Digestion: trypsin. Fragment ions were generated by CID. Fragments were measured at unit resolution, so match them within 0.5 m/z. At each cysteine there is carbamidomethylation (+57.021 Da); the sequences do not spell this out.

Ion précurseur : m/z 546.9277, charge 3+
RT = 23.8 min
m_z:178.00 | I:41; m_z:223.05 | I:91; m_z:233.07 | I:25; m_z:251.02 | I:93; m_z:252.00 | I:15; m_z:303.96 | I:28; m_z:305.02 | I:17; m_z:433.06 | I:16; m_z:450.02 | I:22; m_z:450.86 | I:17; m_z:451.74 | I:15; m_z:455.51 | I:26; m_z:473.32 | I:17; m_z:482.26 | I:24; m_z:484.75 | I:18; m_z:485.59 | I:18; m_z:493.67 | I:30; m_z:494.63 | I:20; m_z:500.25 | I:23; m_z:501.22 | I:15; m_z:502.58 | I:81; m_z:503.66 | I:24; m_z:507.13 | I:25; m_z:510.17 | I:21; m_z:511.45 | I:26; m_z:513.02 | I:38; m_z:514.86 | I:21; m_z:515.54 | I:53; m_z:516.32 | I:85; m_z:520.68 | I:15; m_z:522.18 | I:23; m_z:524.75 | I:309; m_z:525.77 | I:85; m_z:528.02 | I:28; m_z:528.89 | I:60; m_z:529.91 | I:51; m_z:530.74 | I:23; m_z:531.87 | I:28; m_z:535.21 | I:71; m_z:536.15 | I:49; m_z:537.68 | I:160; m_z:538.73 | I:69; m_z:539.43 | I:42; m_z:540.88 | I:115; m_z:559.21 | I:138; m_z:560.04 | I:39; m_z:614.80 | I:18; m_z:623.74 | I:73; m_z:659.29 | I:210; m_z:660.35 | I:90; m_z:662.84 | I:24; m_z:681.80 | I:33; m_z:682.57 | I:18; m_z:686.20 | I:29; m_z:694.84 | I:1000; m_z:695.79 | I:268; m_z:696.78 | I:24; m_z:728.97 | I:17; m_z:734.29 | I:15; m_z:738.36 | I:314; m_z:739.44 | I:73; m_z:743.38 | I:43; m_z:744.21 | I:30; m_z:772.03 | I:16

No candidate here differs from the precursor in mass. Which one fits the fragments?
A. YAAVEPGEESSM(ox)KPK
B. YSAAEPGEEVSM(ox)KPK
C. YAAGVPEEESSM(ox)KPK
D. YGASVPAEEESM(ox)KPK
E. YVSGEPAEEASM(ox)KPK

Candidate B, YSAAEPGEEVSM(ox)KPK. Per candidate, the matched b and y ions number 2 for A, 9 for B, 4 for C, 3 for D and 4 for E.

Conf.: very strong
Annotation:
482.26	y(8)²⁺
559.21	y(10)²⁺
659.29	y(12)²⁺
694.84	y(13)²⁺
738.36	y(14)²⁺
251.02	b(2)
522.18	b(5)
233.07	b(2)-H2O
223.05	a(2)
540.88	p-H2O³⁺